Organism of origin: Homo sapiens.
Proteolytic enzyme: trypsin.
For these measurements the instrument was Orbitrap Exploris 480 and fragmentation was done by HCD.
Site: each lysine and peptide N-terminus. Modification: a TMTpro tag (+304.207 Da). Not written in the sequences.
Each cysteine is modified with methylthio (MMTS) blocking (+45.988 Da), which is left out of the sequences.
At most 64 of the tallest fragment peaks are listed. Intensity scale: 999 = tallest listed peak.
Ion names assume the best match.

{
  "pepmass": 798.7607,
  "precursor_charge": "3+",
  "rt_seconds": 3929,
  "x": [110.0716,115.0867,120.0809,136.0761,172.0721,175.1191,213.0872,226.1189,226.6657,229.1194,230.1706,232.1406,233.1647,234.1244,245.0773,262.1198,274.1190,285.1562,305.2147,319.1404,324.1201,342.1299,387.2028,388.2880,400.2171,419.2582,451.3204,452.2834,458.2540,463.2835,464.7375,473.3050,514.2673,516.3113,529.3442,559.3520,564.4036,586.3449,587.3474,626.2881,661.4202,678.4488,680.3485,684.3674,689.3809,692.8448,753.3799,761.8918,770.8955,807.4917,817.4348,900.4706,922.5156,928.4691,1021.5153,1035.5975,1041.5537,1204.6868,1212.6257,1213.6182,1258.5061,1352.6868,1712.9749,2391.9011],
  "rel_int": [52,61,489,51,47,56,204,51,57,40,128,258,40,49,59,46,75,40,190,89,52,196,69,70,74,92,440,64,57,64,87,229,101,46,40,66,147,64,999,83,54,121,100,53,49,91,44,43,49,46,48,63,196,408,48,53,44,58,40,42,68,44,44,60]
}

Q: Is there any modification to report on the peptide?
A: No.

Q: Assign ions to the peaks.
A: F immonium at 120.0809 | int. GN at 172.0721 | int. PD at 213.0872 | int. ID at 229.1194 | int. NF-CO at 234.1244 | int. DE at 245.0773 | int. NF at 262.1198 | int. IGN at 285.1562 | cleaved tag at 305.2147 | int. GNF at 319.1404 | int. PDE-H2O at 324.1201 | int. PDE at 342.1299 | y1 at 451.3204 | b2 at 473.3050 | a3 at 559.3520 | y2 at 564.4036 | b3 at 587.3474 | y3-NH3 at 661.4202 | y3 at 678.4488 | y4 at 807.4917 | a6 at 900.4706 | y5 at 922.5156 | b6 at 928.4691 | y6 at 1035.5975 | b7 at 1041.5537 | b9 at 1212.6257

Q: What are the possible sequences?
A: PANPDEIGNFIDENLK
Match confidence: 0.99

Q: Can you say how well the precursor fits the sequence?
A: The calculated m/z comes out at 798.7647, for an error of -5.1 ppm.

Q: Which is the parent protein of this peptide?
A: Cadherin-1 (CDH1, P12830), residues 801 to 816.